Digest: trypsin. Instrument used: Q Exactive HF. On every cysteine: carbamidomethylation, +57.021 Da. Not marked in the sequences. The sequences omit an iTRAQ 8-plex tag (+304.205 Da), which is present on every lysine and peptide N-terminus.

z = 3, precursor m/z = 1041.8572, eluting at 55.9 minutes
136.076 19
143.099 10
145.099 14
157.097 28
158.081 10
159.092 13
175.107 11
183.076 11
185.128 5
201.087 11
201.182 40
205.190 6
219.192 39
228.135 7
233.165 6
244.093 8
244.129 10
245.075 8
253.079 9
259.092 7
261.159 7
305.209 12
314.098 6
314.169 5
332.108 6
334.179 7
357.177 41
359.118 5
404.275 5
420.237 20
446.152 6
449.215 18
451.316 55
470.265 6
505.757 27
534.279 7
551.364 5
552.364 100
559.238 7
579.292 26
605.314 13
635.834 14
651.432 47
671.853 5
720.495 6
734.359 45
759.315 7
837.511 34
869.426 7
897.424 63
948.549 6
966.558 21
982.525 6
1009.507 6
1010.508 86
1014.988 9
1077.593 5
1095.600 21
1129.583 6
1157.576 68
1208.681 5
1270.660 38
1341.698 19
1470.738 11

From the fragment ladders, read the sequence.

A neutral mass of 3122.550 Da follows from the precursor at m/z 1041.8572 with charge 3+.

y ladder, starting at 19.018 for water plus a proton, read from the C-terminus:
y1 451.316: +432.298 = K(+304.21)
y2 552.364: +101.048 = T
y3 651.432: +99.068 = V
y4 837.511: +186.079 = W
y5 966.558: +129.047 = E
y6 1095.600: +129.042 = E
y7 1208.681: +113.081 = L/I
Gap from the last y ion to MH+: 1914.88 = a gap, left open

With a proton (1.007) as the starting point, the b ladder from the N-terminus reads:
b1 420.237: +419.230 = D with the terminal +304.21
b2 534.279: +114.042 = N
b3 605.314: +71.035 = A
b4 734.359: +129.045 = E
b5 897.424: +163.065 = Y
b6 1010.508: +113.084 = L/I
b7 1157.576: +147.068 = F
b8 1270.660: +113.084 = L/I
b9 1341.698: +71.038 = A
b10 1470.738: +129.040 = E

Joining the ladders at b 1470.738 and y 1208.681: 445.15 = a gap, left open

Putting the steps together: DNAEYLFLAE[445.15 Da]LEEWVTK. This is not a full sequence. Each L may be isoleucine.

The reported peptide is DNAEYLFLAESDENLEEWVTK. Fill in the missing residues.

SDEN weighs 445.144, for the gap of 445.15.
Its calculated mass is 3122.555 Da, and the precursor gives 3122.550.

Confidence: 0.99
Fragment ions: 552.364 y2, 1010.508 b6, 1157.576 b7, 897.424 b5, 451.316 y1, 651.432 y3, 734.359 b4, 357.177 int(ENL), 1270.660 b8, 837.511 y4, 966.558 y5, 1095.600 y6, 420.237 b1, 1341.698 b9, 136.076 imm(Y), 159.092 imm(W), 605.314 b3, 183.076 int(AE-H2O), 201.087 int(AE), 1470.738 b10, 244.093 int(EN), 245.075 int(DE), 534.279 b2, 869.426 a5, 259.092 int(EE), 228.135 int(NL), 261.159 int(LF), 446.152 int(SDEN), 332.108 int(ESD), 1129.583 a7, 233.165 int(LF-CO), 948.549 y5-H2O, 314.098 int(ESD-H2O), 314.169 int(LAE), 185.128 int(LA), 359.118 int(DEN), 1208.681 y7, 1077.593 y6-H2O